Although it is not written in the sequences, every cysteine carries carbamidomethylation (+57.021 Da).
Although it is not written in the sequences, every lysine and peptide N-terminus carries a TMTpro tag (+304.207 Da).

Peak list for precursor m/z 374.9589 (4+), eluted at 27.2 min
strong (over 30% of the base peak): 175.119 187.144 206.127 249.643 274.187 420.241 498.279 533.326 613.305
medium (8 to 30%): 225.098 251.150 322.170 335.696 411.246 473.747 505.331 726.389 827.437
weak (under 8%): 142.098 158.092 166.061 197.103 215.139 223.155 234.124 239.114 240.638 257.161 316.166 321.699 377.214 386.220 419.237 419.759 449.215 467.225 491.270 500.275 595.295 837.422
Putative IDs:
1. DLHTLDSHVR: almost certain
Calculated mass: 1495.8068 Da
Precursor mass error: -0.2 ppm
Intensity explained: 92%
Bond coverage: 9 of 9
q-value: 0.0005
Protein: E3 ubiquitin-protein ligase UBR4 (Ubr4, A2AN08)
Protein positions: 3226-3235
Protein's organism: Mus musculus
Residues the ladder does not order: none
Ions assigned:
y1	175.119
y2	274.187
y3	411.246
y3 2+	206.127
y4	498.279
y4 2+	249.643
y5	613.305
y6	726.389
y7	827.437
y8 3+	322.170
b1	420.241
b2	533.326
b3 2+	335.696
b4 2+	386.220
b6 2+	500.275
y1-NH3	158.092
y2-NH3	257.161
y4-H2O 2+	240.638
y5-H2O	595.295
y8-H2O 2+	473.747
b4-H2O 2+	377.214
b6-H2O 2+	491.270
a2	505.331
internal TL-CO	187.144
internal SH-CO	197.103
internal TL	215.139
internal LH-CO	223.155
internal SH	225.098
internal HT	239.114
internal LH	251.150
internal HTLD	467.225

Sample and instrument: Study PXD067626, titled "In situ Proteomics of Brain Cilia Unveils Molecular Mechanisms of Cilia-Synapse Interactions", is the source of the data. The sample comes from Mus musculus. Conditions of this sample: extract: streptavidin-enriched biotinylated proteins; fraction: fraction 4. Enzymatic digestion was performed using trypsin. Precursors were fragmented using HCD.